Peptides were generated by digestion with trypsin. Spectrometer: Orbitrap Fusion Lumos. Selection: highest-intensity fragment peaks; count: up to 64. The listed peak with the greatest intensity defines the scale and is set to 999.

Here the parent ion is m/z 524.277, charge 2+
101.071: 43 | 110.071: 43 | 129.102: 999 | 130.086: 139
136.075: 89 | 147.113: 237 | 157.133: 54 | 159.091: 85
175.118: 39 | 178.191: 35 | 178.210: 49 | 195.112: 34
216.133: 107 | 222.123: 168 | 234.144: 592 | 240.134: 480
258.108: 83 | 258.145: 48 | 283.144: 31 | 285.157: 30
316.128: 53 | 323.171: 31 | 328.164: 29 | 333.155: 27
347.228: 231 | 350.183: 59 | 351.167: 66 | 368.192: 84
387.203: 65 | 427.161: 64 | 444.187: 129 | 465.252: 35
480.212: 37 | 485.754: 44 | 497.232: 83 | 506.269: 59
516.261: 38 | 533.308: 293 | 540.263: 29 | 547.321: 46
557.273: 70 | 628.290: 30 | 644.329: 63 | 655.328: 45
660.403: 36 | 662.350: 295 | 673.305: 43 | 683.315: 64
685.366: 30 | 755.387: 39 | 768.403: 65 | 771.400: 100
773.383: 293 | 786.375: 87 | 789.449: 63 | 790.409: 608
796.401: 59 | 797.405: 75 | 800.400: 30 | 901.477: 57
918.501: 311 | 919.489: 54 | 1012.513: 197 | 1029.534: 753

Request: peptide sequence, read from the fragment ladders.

The precursor ion at m/z 524.277 carries charge 2+, so its neutral mass is 1046.539 Da.

y series, read from the C-terminus, beginning at water plus a proton (19.018):
y1 147.113: +128.095 = K
y2 234.144: +87.031 = S
y3 347.228: +113.084 = L/I
y4 533.308: +186.080 = W
y5 662.350: +129.042 = E
y6 790.409: +128.059 = Q
y7 918.501: +128.092 = K
MH+ - last y ion: 129.05 = E

The peptide in the match is EKQEWLSK, at 1046.540 Da by calculation. Note that the steps do not separate L from I.

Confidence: very high
Peaks accounted for: y(1)-H2O+ at 129.10; y(6)+ at 790.41; y(2)+ at 234.14; b(2)-H2O+ at 240.13; y(7)+ at 918.50; y(5)+ at 662.35; y(4)+ at 533.31; y(6)-NH3+ at 773.38; y(1)+ at 147.11; y(3)+ at 347.23; y(1)-NH3+ at 130.09; internal-QEW at 444.19; y(2)-H2O+ at 216.13; Imm-W at 159.09; b(3)-H2O+ at 368.19; internal-QE at 258.11; b(4)-H2O+ at 497.23; internal-QEWL at 557.27; b(5)++ at 351.17; internal-WLS at 387.20; b(5)-H2O+ at 683.32; b(6)-H2O+ at 796.40; y(7)-NH3+ at 901.48; internal-EW at 316.13; b(2)+ at 258.15; Imm-Q at 101.07